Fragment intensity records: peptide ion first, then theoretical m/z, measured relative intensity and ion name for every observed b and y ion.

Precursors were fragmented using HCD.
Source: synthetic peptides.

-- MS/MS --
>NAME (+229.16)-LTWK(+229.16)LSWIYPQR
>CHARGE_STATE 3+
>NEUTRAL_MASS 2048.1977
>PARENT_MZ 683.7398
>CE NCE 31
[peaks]
• m/z = 175.119 | height = 59 | id = y(1)
• m/z = 303.178 | height = 1 | id = y(2)
• m/z = 343.254 | height = 31 | id = b(1)
• m/z = 400.230 | height = 22 | id = y(3)
• m/z = 444.302 | height = 13 | id = b(2)
• m/z = 494.323 | height = 35 | id = b(4)²⁺
• m/z = 550.865 | height = 41 | id = b(5)²⁺
• m/z = 563.294 | height = 24 | id = y(4)
• m/z = 594.381 | height = 43 | id = b(6)²⁺
• m/z = 630.381 | height = 6 | id = b(3)
• m/z = 676.378 | height = 18 | id = y(5)
• m/z = 687.421 | height = 52 | id = b(7)²⁺
• m/z = 710.419 | height = 14 | id = y(9)²⁺
• m/z = 743.963 | height = 88 | id = b(8)²⁺
• m/z = 803.459 | height = 22 | id = y(10)²⁺
• m/z = 825.495 | height = 100 | id = b(9)²⁺
• m/z = 853.983 | height = 55 | id = y(11)²⁺
• m/z = 862.457 | height = 23 | id = y(6)
• m/z = 874.021 | height = 2 | id = b(10)²⁺
• m/z = 938.050 | height = 36 | id = b(11)²⁺
• m/z = 949.489 | height = 27 | id = y(7)
• m/z = 1062.573 | height = 16 | id = y(8)
• m/z = 1187.755 | height = 2 | id = b(6)
• m/z = 1373.835 | height = 2 | id = b(7)
• m/z = 1486.919 | height = 2 | id = b(8)
• m/z = 1649.982 | height = 2 | id = b(9)

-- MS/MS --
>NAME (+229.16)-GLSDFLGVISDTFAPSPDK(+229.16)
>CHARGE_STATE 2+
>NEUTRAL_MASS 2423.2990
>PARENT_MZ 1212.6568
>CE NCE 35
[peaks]
• m/z = 287.192 | height = 8 | id = b(1)
• m/z = 376.276 | height = 70 | id = y(1)
• m/z = 400.276 | height = 12 | id = b(2)
• m/z = 487.308 | height = 8 | id = b(3)
• m/z = 491.303 | height = 2 | id = y(2)
• m/z = 588.355 | height = 52 | id = y(3)
• m/z = 602.335 | height = 71 | id = b(4)
• m/z = 675.387 | height = 8 | id = y(4)
• m/z = 749.403 | height = 32 | id = b(5)
• m/z = 772.440 | height = 100 | id = y(5)
• m/z = 843.477 | height = 29 | id = y(6)
• m/z = 862.487 | height = 32 | id = b(6)
• m/z = 919.509 | height = 39 | id = b(7)
• m/z = 1018.577 | height = 45 | id = b(8)
• m/z = 1091.593 | height = 21 | id = y(8)
• m/z = 1131.661 | height = 25 | id = b(9)
• m/z = 1206.620 | height = 5 | id = y(9)
• m/z = 1218.693 | height = 6 | id = b(10)
• m/z = 1293.652 | height = 15 | id = y(10)
• m/z = 1333.720 | height = 23 | id = b(11)
• m/z = 1406.736 | height = 14 | id = y(11)
• m/z = 1434.768 | height = 8 | id = b(12)
• m/z = 1505.805 | height = 2 | id = y(12)
• m/z = 1562.826 | height = 10 | id = y(13)
• m/z = 1581.836 | height = 9 | id = b(13)
• m/z = 1652.873 | height = 16 | id = b(14)
• m/z = 1675.910 | height = 2 | id = y(14)
• m/z = 1822.979 | height = 4 | id = y(15)
• m/z = 1836.958 | height = 2 | id = b(16)

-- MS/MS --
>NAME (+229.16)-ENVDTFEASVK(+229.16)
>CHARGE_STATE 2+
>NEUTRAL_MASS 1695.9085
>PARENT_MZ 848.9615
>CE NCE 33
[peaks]
• m/z = 359.213 | height = 36 | id = b(1)
• m/z = 376.276 | height = 77 | id = y(1)
• m/z = 473.256 | height = 36 | id = b(2)
• m/z = 475.344 | height = 23 | id = y(2)
• m/z = 562.376 | height = 36 | id = y(3)
• m/z = 572.324 | height = 27 | id = b(3)
• m/z = 633.413 | height = 45 | id = y(4)
• m/z = 687.351 | height = 100 | id = b(4)
• m/z = 762.456 | height = 23 | id = y(5)
• m/z = 788.399 | height = 25 | id = b(5)
• m/z = 909.524 | height = 20 | id = y(6)
• m/z = 935.467 | height = 23 | id = b(6)
• m/z = 1010.572 | height = 57 | id = y(7)
• m/z = 1064.510 | height = 45 | id = b(7)
• m/z = 1125.599 | height = 32 | id = y(8)
• m/z = 1135.547 | height = 27 | id = b(8)
• m/z = 1222.579 | height = 23 | id = b(9)
• m/z = 1224.667 | height = 11 | id = y(9)
• m/z = 1321.647 | height = 14 | id = b(10)
• m/z = 1338.710 | height = 18 | id = y(10)

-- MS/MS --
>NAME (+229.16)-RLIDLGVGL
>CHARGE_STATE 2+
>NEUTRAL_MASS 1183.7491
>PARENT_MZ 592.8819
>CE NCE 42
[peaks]
• m/z = 132.102 | height = 37 | id = y(1)
• m/z = 189.123 | height = 50 | id = y(2)
• m/z = 288.192 | height = 3 | id = y(3)
• m/z = 364.237 | height = 100 | id = b(4)²⁺
• m/z = 386.271 | height = 15 | id = b(1)
• m/z = 420.779 | height = 8 | id = b(5)²⁺
• m/z = 449.290 | height = 38 | id = b(6)²⁺
• m/z = 498.824 | height = 4 | id = b(7)²⁺
• m/z = 527.335 | height = 2 | id = b(8)²⁺
• m/z = 612.439 | height = 4 | id = b(3)
• m/z = 727.466 | height = 26 | id = b(4)
• m/z = 840.550 | height = 4 | id = b(5)
• m/z = 897.572 | height = 18 | id = b(6)

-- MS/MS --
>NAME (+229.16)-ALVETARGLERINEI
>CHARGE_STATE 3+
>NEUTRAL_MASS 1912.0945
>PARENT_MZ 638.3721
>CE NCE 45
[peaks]
• m/z = 132.102 | height = 8 | id = y(1)
• m/z = 301.207 | height = 54 | id = b(1)
• m/z = 375.187 | height = 2 | id = y(3)
• m/z = 414.291 | height = 100 | id = b(2)
• m/z = 485.798 | height = 7 | id = b(7)²⁺
• m/z = 513.360 | height = 67 | id = b(3)
• m/z = 514.309 | height = 3 | id = b(8)²⁺
• m/z = 550.315 | height = 3 | id = y(9)²⁺
• m/z = 570.851 | height = 8 | id = b(9)²⁺
• m/z = 585.833 | height = 3 | id = y(10)²⁺
• m/z = 635.372 | height = 26 | id = b(10)²⁺
• m/z = 636.357 | height = 10 | id = y(11)²⁺
• m/z = 642.402 | height = 51 | id = b(4)
• m/z = 644.373 | height = 19 | id = y(5)
• m/z = 700.878 | height = 2 | id = y(12)²⁺
• m/z = 743.450 | height = 16 | id = b(5)
• m/z = 750.412 | height = 10 | id = y(13)²⁺
• m/z = 773.415 | height = 7 | id = y(6)
• m/z = 806.954 | height = 2 | id = y(14)²⁺
• m/z = 814.487 | height = 7 | id = b(6)
• m/z = 886.499 | height = 3 | id = y(7)
• m/z = 943.521 | height = 21 | id = y(8)

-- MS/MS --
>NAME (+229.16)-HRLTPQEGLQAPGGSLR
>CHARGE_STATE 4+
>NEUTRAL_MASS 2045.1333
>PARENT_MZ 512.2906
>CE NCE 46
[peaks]
• m/z = 175.119 | height = 29 | id = y(1)
• m/z = 262.169 | height = 4 | id = b(2)²⁺
• m/z = 288.203 | height = 3 | id = y(2)
• m/z = 293.669 | height = 25 | id = y(6)²⁺
• m/z = 318.711 | height = 1 | id = b(3)²⁺
• m/z = 367.229 | height = 5 | id = b(1)
• m/z = 369.235 | height = 16 | id = b(4)²⁺
• m/z = 375.235 | height = 2 | id = y(3)
• m/z = 417.761 | height = 4 | id = b(5)²⁺
• m/z = 432.257 | height = 13 | id = y(4)
• m/z = 481.790 | height = 43 | id = b(6)²⁺
• m/z = 489.278 | height = 82 | id = y(5)
• m/z = 523.330 | height = 5 | id = b(2)
• m/z = 546.312 | height = 48 | id = b(7)²⁺
• m/z = 574.822 | height = 100 | id = b(8)²⁺
• m/z = 586.331 | height = 78 | id = y(6)
• m/z = 631.364 | height = 11 | id = b(9)²⁺
• m/z = 636.414 | height = 2 | id = b(3)
• m/z = 657.368 | height = 11 | id = y(7)
• m/z = 695.394 | height = 5 | id = b(10)²⁺
• m/z = 737.462 | height = 5 | id = b(4)
• m/z = 785.426 | height = 2 | id = y(8)
• m/z = 962.573 | height = 3 | id = b(6)
• m/z = 1091.616 | height = 3 | id = b(7)
• m/z = 1148.637 | height = 11 | id = b(8)
• m/z = 1261.721 | height = 2 | id = b(9)

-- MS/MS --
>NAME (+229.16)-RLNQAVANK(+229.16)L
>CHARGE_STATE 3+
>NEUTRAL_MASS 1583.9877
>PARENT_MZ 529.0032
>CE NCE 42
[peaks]
• m/z = 132.102 | height = 5 | id = y(1)
• m/z = 193.639 | height = 13 | id = b(1)²⁺
• m/z = 250.181 | height = 2 | id = b(2)²⁺
• m/z = 307.203 | height = 35 | id = b(3)²⁺
• m/z = 371.232 | height = 75 | id = b(4)²⁺
• m/z = 386.271 | height = 11 | id = b(1)
• m/z = 387.258 | height = 3 | id = y(5)²⁺
• m/z = 406.751 | height = 100 | id = b(5)²⁺
• m/z = 456.285 | height = 43 | id = b(6)²⁺
• m/z = 489.360 | height = 38 | id = y(2)
• m/z = 491.803 | height = 20 | id = b(7)²⁺
• m/z = 499.355 | height = 8 | id = b(2)
• m/z = 548.825 | height = 19 | id = b(8)²⁺
• m/z = 603.403 | height = 54 | id = y(3)
• m/z = 613.398 | height = 23 | id = b(3)
• m/z = 674.440 | height = 97 | id = y(4)
• m/z = 741.457 | height = 15 | id = b(4)
• m/z = 773.508 | height = 31 | id = y(5)
• m/z = 812.494 | height = 22 | id = b(5)
• m/z = 844.545 | height = 9 | id = y(6)
• m/z = 911.562 | height = 11 | id = b(6)
• m/z = 972.604 | height = 2 | id = y(7)
• m/z = 982.600 | height = 7 | id = b(7)
• m/z = 1086.647 | height = 2 | id = y(8)
• m/z = 1096.642 | height = 13 | id = b(8)
• m/z = 1199.731 | height = 1 | id = y(9)

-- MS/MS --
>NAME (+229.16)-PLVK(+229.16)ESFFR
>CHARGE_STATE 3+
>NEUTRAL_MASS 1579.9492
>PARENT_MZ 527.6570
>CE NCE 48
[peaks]
• m/z = 175.119 | height = 100 | id = y(1)
• m/z = 322.187 | height = 15 | id = y(2)
• m/z = 327.223 | height = 4 | id = b(1)
• m/z = 440.307 | height = 52 | id = b(2)
• m/z = 448.820 | height = 30 | id = b(4)²⁺
• m/z = 469.256 | height = 9 | id = y(3)
• m/z = 513.342 | height = 27 | id = b(5)²⁺
• m/z = 521.798 | height = 3 | id = y(6)²⁺
• m/z = 539.375 | height = 22 | id = b(3)
• m/z = 556.288 | height = 32 | id = y(4)
• m/z = 556.858 | height = 19 | id = b(6)²⁺
• m/z = 571.332 | height = 5 | id = y(7)²⁺
• m/z = 627.874 | height = 5 | id = y(8)²⁺
• m/z = 630.392 | height = 3 | id = b(7)²⁺
• m/z = 685.330 | height = 9 | id = y(5)
• m/z = 1042.588 | height = 2 | id = y(6)
• m/z = 1141.657 | height = 2 | id = y(7)
• m/z = 1254.741 | height = 4 | id = y(8)

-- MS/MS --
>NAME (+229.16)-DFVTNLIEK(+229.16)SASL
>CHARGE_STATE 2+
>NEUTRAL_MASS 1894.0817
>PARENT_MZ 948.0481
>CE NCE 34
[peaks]
• m/z = 345.197 | height = 100 | id = b(1)
• m/z = 492.266 | height = 79 | id = b(2)
• m/z = 591.334 | height = 86 | id = b(3)
• m/z = 692.382 | height = 36 | id = b(4)
• m/z = 734.461 | height = 50 | id = y(5)
• m/z = 759.950 | height = 71 | id = b(9)²⁺
• m/z = 803.466 | height = 71 | id = b(10)²⁺
• m/z = 806.425 | height = 57 | id = b(5)
• m/z = 838.985 | height = 71 | id = b(11)²⁺
• m/z = 863.504 | height = 57 | id = y(6)
• m/z = 882.501 | height = 50 | id = b(12)²⁺
• m/z = 919.509 | height = 64 | id = b(6)
• m/z = 976.588 | height = 36 | id = y(7)
• m/z = 1032.593 | height = 43 | id = b(7)
• m/z = 1089.672 | height = 21 | id = y(8)
• m/z = 1161.635 | height = 36 | id = b(8)
• m/z = 1203.715 | height = 21 | id = y(9)
• m/z = 1304.762 | height = 50 | id = y(10)
• m/z = 1403.831 | height = 14 | id = y(11)
• m/z = 1550.899 | height = 14 | id = y(12)

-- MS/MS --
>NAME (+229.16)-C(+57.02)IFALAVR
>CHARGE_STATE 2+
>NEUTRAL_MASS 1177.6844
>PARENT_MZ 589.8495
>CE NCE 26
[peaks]
• m/z = 175.119 | height = 100 | id = y(1)
• m/z = 274.187 | height = 5 | id = y(2)
• m/z = 345.224 | height = 8 | id = y(3)
• m/z = 390.201 | height = 31 | id = b(1)
• m/z = 458.309 | height = 4 | id = y(4)
• m/z = 503.285 | height = 21 | id = b(2)
• m/z = 529.346 | height = 7 | id = y(5)
• m/z = 650.353 | height = 14 | id = b(3)
• m/z = 676.414 | height = 27 | id = y(6)
• m/z = 721.390 | height = 38 | id = b(4)
• m/z = 789.498 | height = 35 | id = y(7)
• m/z = 834.474 | height = 43 | id = b(5)
• m/z = 905.512 | height = 81 | id = b(6)
• m/z = 1004.580 | height = 62 | id = b(7)

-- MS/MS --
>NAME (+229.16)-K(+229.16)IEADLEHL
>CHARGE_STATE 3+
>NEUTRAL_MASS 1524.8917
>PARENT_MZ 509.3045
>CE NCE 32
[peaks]
• m/z = 132.102 | height = 2 | id = y(1)
• m/z = 269.161 | height = 21 | id = y(2)
• m/z = 294.218 | height = 3 | id = b(1)²⁺
• m/z = 350.760 | height = 2 | id = b(2)²⁺
• m/z = 398.203 | height = 1 | id = y(3)
• m/z = 415.281 | height = 6 | id = b(3)²⁺
• m/z = 450.800 | height = 3 | id = b(4)²⁺
• m/z = 508.313 | height = 80 | id = b(5)²⁺
• m/z = 511.287 | height = 2 | id = y(4)
• m/z = 564.855 | height = 35 | id = b(6)²⁺
• m/z = 629.376 | height = 100 | id = b(7)²⁺
• m/z = 697.906 | height = 2 | id = b(8)²⁺
• m/z = 1015.619 | height = 1 | id = b(5)

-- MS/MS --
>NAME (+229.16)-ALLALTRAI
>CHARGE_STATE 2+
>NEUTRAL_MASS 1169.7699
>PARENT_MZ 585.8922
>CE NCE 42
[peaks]
• m/z = 132.102 | height = 12 | id = y(1)
• m/z = 203.139 | height = 12 | id = y(2)
• m/z = 301.207 | height = 66 | id = b(1)
• m/z = 359.240 | height = 8 | id = y(3)
• m/z = 414.291 | height = 55 | id = b(2)
• m/z = 460.288 | height = 9 | id = y(4)
• m/z = 484.826 | height = 27 | id = b(7)²⁺
• m/z = 520.345 | height = 5 | id = b(8)²⁺
• m/z = 527.375 | height = 63 | id = b(3)
• m/z = 573.372 | height = 8 | id = y(5)
• m/z = 598.413 | height = 100 | id = b(4)
• m/z = 644.409 | height = 20 | id = y(6)
• m/z = 711.497 | height = 33 | id = b(5)
• m/z = 757.493 | height = 19 | id = y(7)
• m/z = 812.544 | height = 9 | id = b(6)
• m/z = 870.577 | height = 15 | id = y(8)

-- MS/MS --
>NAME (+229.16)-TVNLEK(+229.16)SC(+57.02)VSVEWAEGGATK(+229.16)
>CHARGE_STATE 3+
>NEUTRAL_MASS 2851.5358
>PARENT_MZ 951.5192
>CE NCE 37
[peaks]
• m/z = 331.218 | height = 31 | id = b(1)
• m/z = 376.276 | height = 85 | id = y(1)
• m/z = 430.286 | height = 24 | id = b(2)
• m/z = 477.323 | height = 38 | id = y(2)
• m/z = 544.329 | height = 31 | id = b(3)
• m/z = 548.361 | height = 18 | id = y(3)
• m/z = 572.361 | height = 24 | id = b(6)²⁺
• m/z = 605.382 | height = 32 | id = y(4)
• m/z = 615.877 | height = 14 | id = b(7)²⁺
• m/z = 657.413 | height = 17 | id = b(4)
• m/z = 662.403 | height = 91 | id = y(5)
• m/z = 695.892 | height = 49 | id = b(8)²⁺
• m/z = 745.426 | height = 40 | id = b(9)²⁺
• m/z = 786.456 | height = 25 | id = b(5)
• m/z = 788.942 | height = 81 | id = b(10)²⁺
• m/z = 791.446 | height = 62 | id = y(6)
• m/z = 838.476 | height = 28 | id = b(11)²⁺
• m/z = 862.483 | height = 63 | id = y(7)
• m/z = 902.998 | height = 100 | id = b(12)²⁺
• m/z = 996.037 | height = 16 | id = b(13)²⁺
• m/z = 1031.556 | height = 12 | id = b(14)²⁺
• m/z = 1034.051 | height = 11 | id = y(15)²⁺
• m/z = 1048.562 | height = 37 | id = y(8)
• m/z = 1096.077 | height = 12 | id = b(15)²⁺
• m/z = 1155.114 | height = 6 | id = y(17)²⁺
• m/z = 1177.605 | height = 16 | id = y(9)
• m/z = 1363.706 | height = 13 | id = y(11)